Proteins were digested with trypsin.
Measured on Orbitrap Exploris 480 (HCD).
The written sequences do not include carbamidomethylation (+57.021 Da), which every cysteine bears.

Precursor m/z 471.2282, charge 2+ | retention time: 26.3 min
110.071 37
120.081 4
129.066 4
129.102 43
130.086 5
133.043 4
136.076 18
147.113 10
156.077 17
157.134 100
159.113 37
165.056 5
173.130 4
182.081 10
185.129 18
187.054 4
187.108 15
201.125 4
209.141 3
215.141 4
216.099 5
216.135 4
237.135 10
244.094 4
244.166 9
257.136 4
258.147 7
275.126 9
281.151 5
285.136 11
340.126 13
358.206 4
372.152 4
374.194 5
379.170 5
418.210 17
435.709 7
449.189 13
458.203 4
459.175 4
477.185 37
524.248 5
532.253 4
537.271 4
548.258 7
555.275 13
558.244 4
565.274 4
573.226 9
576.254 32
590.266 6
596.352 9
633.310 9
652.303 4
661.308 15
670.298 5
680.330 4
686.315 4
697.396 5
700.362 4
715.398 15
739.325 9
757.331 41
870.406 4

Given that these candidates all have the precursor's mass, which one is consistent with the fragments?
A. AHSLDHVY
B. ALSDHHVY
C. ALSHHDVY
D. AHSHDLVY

B.

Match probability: 0.99
Peak assignments:
182.081,y(1)
281.151,y(2)
418.210,y(3)
555.275,y(4)
670.298,y(5)
757.331,y(6)
379.170,y(6)++
870.406,y(7)
435.709,y(7)++
185.129,b(2)
524.248,b(5)
661.308,b(6)
739.325,y(6)-H2O
157.134,a(2)
244.166,a(3)
633.310,a(6)
173.130,int. LS-CO
201.125,int. LS
209.141,int. HV-CO
237.135,int. HV
275.126,int. HH
340.126,int. SDH
374.194,int. HHV
477.185,int. SDHH
110.071,imm(H)
136.076,imm(Y)